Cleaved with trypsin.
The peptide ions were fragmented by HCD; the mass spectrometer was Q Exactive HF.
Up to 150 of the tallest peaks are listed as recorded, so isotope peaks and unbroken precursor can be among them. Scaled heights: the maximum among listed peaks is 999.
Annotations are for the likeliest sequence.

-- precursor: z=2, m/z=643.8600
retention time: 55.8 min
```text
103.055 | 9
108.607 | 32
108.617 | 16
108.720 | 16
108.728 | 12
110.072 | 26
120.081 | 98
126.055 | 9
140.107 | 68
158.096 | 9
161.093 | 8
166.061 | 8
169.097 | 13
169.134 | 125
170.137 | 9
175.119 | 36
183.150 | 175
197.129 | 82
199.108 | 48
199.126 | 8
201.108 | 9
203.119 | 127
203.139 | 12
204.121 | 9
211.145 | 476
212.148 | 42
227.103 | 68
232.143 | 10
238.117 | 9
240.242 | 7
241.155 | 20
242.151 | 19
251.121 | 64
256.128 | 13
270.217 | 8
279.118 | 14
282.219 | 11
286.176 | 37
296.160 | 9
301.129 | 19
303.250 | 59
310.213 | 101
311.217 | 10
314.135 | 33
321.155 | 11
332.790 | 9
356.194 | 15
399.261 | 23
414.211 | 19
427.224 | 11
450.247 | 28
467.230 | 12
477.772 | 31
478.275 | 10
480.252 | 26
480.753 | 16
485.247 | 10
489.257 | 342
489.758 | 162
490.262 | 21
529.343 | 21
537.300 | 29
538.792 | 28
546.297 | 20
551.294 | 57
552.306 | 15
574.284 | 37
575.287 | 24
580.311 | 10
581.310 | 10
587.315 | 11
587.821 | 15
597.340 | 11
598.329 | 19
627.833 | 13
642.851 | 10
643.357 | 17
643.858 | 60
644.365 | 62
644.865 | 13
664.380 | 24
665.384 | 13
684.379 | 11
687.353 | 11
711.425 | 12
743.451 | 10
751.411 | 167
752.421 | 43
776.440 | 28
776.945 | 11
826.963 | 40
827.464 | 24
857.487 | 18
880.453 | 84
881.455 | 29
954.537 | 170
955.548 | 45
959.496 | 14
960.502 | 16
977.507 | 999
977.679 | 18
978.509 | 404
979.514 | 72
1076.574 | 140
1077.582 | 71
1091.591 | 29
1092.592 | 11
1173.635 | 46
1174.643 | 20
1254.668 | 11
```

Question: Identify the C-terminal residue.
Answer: Arginine, written R.

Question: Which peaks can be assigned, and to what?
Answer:
y1	175.119
y4	450.247
y5	551.294
y6	664.380
y7	751.411
y8	880.453
y9	977.507
y9++	489.257
y10	1076.574
y10++	538.792
y11	1173.635
y11++	587.315
b2	211.145
b3	310.213
y9-H2O	959.496
y9-H2O++	480.252
a2	183.150
a3	282.219
p++	643.858
internal PV-CO	169.134
internal PV	197.129
internal PE-CO	199.108
internal PE	227.103
internal PES	314.135
F immonium	120.081
internal PV-CO M+1	170.137
b2 M+1	212.148
b3 M+1	311.217
y9-H2O++ M+1	480.753
y9++ M+1	489.758
y9++ M+2	490.262
y11++ M+1	587.821
p++ M+1	644.365
p++ M+2	644.865
y6 M+1	665.384
y7 M+1	752.421
y8 M+1	881.455
y9-H2O M+1	960.502
y9 M+1	978.509
y9 M+2	979.514
y10 M+1	1077.582
y11 M+1	1174.643

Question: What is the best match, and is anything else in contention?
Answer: LPVPESITGFAR
P(correct): 99%

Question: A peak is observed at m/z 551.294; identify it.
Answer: The ion at m/z 551.294 is y5, corresponding to the last 5 residues (TGFAR), charge 1+.

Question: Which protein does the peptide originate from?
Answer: CDGSH iron-sulfur domain-containing protein 2 (CISD2, Q8N5K1), residues 21 to 32.

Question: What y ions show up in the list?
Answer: y1, y4, y5, y6, y7, y8, y9, y10 and y11.